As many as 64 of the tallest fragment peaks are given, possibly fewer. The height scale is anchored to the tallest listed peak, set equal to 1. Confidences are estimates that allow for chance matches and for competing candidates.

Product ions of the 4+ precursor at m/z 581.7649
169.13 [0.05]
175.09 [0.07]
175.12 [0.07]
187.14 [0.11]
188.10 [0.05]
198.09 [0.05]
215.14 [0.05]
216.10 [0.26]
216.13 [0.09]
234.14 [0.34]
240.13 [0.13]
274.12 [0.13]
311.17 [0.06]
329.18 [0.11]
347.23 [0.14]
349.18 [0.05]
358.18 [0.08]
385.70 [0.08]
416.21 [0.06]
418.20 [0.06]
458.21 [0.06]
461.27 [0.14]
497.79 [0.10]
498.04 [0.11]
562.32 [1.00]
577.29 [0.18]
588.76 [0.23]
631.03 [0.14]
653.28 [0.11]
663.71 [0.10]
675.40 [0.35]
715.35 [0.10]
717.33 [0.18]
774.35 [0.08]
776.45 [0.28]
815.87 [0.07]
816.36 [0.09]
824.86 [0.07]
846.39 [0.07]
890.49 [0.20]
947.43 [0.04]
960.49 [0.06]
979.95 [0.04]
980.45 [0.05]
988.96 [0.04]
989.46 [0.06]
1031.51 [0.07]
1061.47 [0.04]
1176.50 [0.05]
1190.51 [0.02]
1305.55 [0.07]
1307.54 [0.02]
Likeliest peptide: IDGKCCKVCPEEPPSQNFDSK, about even, 60%
Observed mass: 2323.030 Da
Interpreted peaks:
- y3^2+, 175.09
- y2-H2O, 216.13
- y2, 234.14
- y3, 349.18
- b11^2+, 588.76
- b12^2+, 653.28
- b11, 1176.50
- b12, 1305.55

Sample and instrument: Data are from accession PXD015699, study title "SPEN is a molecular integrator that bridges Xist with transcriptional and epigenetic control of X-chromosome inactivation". The sample comes from Mus musculus. Experimental condition: material: nuclear extract; extract: GFP-trap immunoprecipitate. Digested with trypsin. Spectra were acquired by HCD fragmentation; the instrument was Q Exactive HF-X.